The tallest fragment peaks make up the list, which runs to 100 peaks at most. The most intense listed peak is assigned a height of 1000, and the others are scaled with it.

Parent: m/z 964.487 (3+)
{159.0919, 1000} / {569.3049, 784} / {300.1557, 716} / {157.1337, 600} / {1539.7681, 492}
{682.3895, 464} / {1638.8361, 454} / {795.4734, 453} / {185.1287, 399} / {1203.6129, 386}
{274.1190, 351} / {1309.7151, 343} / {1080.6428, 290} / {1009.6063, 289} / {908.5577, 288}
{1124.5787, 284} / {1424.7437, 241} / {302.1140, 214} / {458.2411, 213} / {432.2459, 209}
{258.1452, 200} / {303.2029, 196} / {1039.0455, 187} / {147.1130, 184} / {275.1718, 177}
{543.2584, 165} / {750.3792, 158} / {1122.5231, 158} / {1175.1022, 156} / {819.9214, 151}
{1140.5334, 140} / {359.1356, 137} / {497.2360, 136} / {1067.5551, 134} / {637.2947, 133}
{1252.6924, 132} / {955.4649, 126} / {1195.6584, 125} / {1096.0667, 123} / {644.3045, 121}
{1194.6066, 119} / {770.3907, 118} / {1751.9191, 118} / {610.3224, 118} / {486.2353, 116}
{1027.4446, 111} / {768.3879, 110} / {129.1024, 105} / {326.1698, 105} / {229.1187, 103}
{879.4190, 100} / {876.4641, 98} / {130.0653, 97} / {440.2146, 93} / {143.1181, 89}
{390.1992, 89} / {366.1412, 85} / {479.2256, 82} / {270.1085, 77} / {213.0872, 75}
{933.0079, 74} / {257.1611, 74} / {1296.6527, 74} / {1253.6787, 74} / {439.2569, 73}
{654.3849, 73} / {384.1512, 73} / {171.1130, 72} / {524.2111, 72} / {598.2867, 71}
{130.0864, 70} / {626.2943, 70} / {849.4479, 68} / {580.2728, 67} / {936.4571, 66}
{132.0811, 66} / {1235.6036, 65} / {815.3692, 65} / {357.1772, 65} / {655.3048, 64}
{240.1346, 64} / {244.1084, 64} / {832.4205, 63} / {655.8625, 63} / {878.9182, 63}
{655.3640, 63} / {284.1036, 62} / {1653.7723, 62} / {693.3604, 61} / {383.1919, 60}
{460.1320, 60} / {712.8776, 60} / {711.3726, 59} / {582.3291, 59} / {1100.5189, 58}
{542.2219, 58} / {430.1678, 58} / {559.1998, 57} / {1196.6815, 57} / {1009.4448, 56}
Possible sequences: not identified
Observed mass: 2890.439 Da

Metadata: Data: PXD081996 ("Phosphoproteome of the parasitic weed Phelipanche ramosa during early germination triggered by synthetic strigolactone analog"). Phenol protein extraction with phosphatase inhibitors, SP3 trypsin digestion, TiO2 phosphopeptide enrichment; nanoLC (PepMap Neo C18, 120 min gradient) on Orbitrap Exploris 240, data-dependent HCD, label-free. Recorded for this sample: organism: Phelipanche ramosa; material: seeds. Digestion of the proteins employed trypsin. The spectra come from Orbitrap Exploris 240, and fragmentation was by HCD.